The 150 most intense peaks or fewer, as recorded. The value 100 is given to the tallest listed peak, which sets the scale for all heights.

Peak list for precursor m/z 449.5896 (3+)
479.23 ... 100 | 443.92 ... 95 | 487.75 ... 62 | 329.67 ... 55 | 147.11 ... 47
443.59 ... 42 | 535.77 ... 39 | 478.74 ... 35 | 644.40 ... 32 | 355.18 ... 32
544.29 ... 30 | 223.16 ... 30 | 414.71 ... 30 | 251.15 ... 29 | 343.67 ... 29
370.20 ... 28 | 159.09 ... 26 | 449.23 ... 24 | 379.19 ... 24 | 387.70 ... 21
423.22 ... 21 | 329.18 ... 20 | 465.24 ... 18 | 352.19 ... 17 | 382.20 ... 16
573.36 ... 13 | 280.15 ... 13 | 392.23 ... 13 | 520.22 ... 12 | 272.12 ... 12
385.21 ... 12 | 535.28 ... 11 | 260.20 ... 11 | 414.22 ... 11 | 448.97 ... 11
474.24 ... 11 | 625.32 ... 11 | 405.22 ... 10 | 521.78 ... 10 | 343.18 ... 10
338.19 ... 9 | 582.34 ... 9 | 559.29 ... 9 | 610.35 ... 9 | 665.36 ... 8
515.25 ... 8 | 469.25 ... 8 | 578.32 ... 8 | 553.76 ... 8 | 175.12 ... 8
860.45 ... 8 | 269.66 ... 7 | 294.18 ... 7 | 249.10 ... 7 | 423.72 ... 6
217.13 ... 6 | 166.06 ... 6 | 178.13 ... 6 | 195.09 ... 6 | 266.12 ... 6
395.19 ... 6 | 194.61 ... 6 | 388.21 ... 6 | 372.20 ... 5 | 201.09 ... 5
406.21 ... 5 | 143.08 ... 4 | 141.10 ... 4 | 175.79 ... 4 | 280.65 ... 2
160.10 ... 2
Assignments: y(1) +K 147.11, y(2) +L 260.20, y(5) +AEL 573.36, y(6) +A 644.40, b(3) +QSR 372.20, b(4) +P 469.25, b(6)++ +PH 352.19, b(7)++ +A 387.70, b(8)++ +A 423.22, b(9)++ +E 487.75, b(10)++ +L 544.29, b(3)-NH3 355.18, b(6)-H2O++ 343.18, b(6)-NH3++ 343.67, b(7)-NH3++ 379.19, b(8)-H2O++ 414.22, b(8)-NH3++ 414.71, b(9)-H2O++ 478.74, b(9)-NH3++ 479.23, b(10)-H2O++ 535.28, b(10)-NH3++ 535.77, precursor-H2O+++ 443.59, precursor-NH3+++ 443.92, internal AA 143.08, internal AE 201.09, internal AAE 272.12, internal AAEL 385.21, internal PPHAA 474.24, b(7)++ iso1 388.21
ID: QSRPPHAAELLK
Posterior probability: 99%
Molecular formula: C59H99N19O17
Theoretical neutral mass: 1345.7466 Da
Mass error: +0.3 ppm
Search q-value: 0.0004
Measured neutral mass: 1345.747 Da
Order not fixed by the main ion series: Q1-R3, P5-H6

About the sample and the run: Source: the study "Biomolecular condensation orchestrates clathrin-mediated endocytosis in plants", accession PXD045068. Sample species: Arabidopsis thaliana. The study asks how the disordered TPLATE complex subunits AtEH1 and AtEH2 drive biomolecular condensation during clathrin-mediated endocytosis in plants. Proximity labelling with AtEH1 fused to TurboID in Arabidopsis cell suspension cultures identified proximal proteins, compared against a large set of TurboID experiments with unrelated baits. PSB-D Arabidopsis cell suspension cultures expressing AtEH1-linker-TurboID; biotinylated proteins streptavidin-enriched and digested; LC-MS/MS on Q Exactive; Mascot search; enrichment scored against unrelated-bait TurboID datasets. Sample details: strain: PSB-D; material: cell suspension culture. Proteolytic enzyme: trypsin. The measurements were made on Q Exactive.